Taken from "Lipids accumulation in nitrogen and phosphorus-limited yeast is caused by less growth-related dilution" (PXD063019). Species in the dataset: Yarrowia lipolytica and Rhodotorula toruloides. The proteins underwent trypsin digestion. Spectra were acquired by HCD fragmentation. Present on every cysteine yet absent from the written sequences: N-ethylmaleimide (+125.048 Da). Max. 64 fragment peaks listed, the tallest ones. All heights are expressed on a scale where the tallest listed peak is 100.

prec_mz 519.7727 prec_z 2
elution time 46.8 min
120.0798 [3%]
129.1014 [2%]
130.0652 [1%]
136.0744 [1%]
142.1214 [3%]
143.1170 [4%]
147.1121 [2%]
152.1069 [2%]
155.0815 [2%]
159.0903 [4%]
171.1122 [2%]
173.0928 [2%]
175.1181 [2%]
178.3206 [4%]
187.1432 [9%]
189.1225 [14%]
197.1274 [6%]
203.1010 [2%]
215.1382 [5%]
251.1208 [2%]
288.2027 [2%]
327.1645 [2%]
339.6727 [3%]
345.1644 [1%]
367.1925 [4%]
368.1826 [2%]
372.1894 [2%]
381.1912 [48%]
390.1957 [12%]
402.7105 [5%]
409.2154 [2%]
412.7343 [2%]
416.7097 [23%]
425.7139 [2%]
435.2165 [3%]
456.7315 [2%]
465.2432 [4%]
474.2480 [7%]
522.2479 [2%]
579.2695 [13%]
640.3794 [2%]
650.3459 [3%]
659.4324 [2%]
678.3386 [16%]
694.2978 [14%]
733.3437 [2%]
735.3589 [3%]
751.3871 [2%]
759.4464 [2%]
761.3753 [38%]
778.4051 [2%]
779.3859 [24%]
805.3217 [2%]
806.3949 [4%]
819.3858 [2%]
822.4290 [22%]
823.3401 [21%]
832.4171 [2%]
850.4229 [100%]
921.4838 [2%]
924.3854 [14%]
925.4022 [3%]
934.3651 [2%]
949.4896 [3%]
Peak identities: 120.0798 imm. F, 155.0815 int TA-H2O, 171.1122 y(2)-H2O, 173.0928 int TA, 189.1225 y(2), 339.6727 b(6)++, 381.1912 b(7)-H2O++, 390.1957 b(7)++, 416.7097 b(8)-H2O++, 425.7139 b(8)++, 435.2165 b(3), 522.2479 b(4), 579.2695 b(5), 650.3459 a(6), 678.3386 b(6), 751.3871 a(7), 761.3753 b(7)-H2O, 779.3859 b(7), 822.4290 a(8), 832.4171 b(8)-H2O, 850.4229 b(8), 949.4896 b(9)
Sequence: RFMSGVTAVA (0.99)
Mods: none
Mass error: -1.9 ppm
Matched intensity: 68%
Precursor neutral mass: 1037.531 Da